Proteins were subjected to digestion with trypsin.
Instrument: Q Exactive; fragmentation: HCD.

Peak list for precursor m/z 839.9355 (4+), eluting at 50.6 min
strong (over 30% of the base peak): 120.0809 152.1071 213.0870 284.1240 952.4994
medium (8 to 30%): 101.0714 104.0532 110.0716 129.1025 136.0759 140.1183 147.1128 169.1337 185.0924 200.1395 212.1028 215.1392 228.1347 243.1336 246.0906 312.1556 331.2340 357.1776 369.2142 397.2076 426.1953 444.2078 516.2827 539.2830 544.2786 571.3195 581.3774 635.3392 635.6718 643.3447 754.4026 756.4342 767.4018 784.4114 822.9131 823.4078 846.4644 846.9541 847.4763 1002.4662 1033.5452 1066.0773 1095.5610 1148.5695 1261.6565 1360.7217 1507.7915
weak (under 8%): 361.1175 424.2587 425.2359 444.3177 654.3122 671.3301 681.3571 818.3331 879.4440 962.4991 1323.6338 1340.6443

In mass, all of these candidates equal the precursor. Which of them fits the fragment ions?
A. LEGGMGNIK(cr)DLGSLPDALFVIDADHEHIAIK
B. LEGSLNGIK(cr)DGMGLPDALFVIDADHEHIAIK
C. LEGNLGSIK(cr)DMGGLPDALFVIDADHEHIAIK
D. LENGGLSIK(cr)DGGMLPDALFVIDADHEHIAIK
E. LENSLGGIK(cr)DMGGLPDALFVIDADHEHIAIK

Answer: E
Totals of matched b and y ions: 18 for A, 20 for B, 21 for C, 21 for D and 23 for E.

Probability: 99%
Assigned peaks: y1 at 147.1128 | y3 at 331.2340 | y4 at 444.3177 | y5 at 581.3774 | y7 at 847.4763 | y8 at 962.4991 | y9 at 1033.5452 | y10 at 1148.5695 | y11 at 1261.6565 | y12 at 1360.7217 | y13 at 1507.7915 | y13++ at 754.4026 | y15++ at 846.4644 | y17++ at 952.4994 | y17+++ at 635.3392 | y20++ at 1066.0773 | b2 at 243.1336 | b3 at 357.1776 | b4 at 444.2078 | b7 at 671.3301 | b8 at 784.4114 | b10 at 1095.5610 | b13 at 1340.6443 | y1-H2O at 129.1025 | b4-H2O at 426.1953 | b5-H2O at 539.2830 | b7-NH3 at 654.3122 | b8-NH3 at 767.4018 | b13-NH3 at 1323.6338 | a2 at 215.1392 | a7 at 643.3447 | int PD-CO at 185.0924 | int PD at 213.0870 | int LGG at 228.1347 | int MGG at 246.0906 | int PDA at 284.1240 | int K(cr)D at 312.1556 | int DMGG at 361.1175 | int LPDA at 397.2076 | int GGIK(cr) at 424.2587 | int PDALF at 544.2786 | M immonium at 104.0532 | H immonium at 110.0716 | F immonium at 120.0809 | y17+++ isotope at 635.6718